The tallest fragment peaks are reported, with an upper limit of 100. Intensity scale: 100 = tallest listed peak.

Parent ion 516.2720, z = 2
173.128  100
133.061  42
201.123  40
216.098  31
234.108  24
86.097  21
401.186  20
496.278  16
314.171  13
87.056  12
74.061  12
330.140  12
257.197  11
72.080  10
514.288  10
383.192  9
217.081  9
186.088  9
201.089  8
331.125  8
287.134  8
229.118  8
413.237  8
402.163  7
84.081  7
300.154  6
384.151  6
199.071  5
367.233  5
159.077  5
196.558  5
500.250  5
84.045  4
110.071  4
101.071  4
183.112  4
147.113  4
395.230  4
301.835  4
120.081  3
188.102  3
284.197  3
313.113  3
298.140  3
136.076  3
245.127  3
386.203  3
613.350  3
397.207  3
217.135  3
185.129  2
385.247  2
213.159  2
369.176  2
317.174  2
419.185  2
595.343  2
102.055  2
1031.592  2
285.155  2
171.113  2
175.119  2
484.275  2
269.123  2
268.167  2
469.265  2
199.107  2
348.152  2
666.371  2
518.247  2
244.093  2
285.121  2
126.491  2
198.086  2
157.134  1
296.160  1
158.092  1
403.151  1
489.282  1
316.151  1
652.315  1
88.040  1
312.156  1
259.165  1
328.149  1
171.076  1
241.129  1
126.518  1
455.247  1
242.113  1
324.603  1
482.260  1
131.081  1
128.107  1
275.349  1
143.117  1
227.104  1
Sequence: TVEALVANTN (secure)
Modifications: none | Molecular formula: C43H74N12O17 | Monoisotopic mass: 1030.5295 Da | Precursor error: -0.0 ppm | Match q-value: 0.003 | Organism: Sordaria macrospora | Neutral mass: 1030.529 Da | Peptide ends: one end was not made by the enzyme
Peak labels: y1 133.061, y2 234.108, y3 348.152, y4 419.185, b2 201.123, b5 514.288, b6 613.350, y2-H2O 216.098, y2-NH3 217.081, y3-H2O 330.140, y3-NH3 331.125, y4-NH3 402.163, y5-H2O 500.250, b2-H2O 183.112, b3-H2O 312.156, b4-H2O 383.192, b5-H2O 496.278, b6-H2O 595.343, a1 74.061, a2 173.128, VA-CO internal 143.117, AL-CO internal 157.134, AN-CO internal 158.092, VA internal 171.113, AL internal 185.129, AN internal 186.088, EA internal 201.089, LV internal 213.159, VE internal 229.118, ANT-H2O internal 269.123, ALV internal 284.197, VAN internal 285.155, ANT internal 287.134, EAL-H2O internal 296.160, VEA internal 300.154, EAL internal 314.171, VANT internal 386.203, VEAL internal 413.237, imm(V) 72.080, imm(E-H2O) 84.045, imm(L/I) 86.097, imm(N) 87.056, imm(E) 102.055

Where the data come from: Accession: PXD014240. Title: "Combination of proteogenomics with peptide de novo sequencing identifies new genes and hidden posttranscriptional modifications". The specimen is from Sordaria macrospora. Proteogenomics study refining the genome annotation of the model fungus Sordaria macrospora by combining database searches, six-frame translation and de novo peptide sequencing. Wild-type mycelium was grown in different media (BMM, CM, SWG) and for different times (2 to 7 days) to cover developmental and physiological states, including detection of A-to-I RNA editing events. Recorded for this sample: strain: R19027 (wild type); genotype: wild type; genome: PRJNA391581; material: mycelium; time: 7 days; medium: BMM liquid medium; method: trypsin digestion, pH 8. The enzyme used for digestion was trypsin.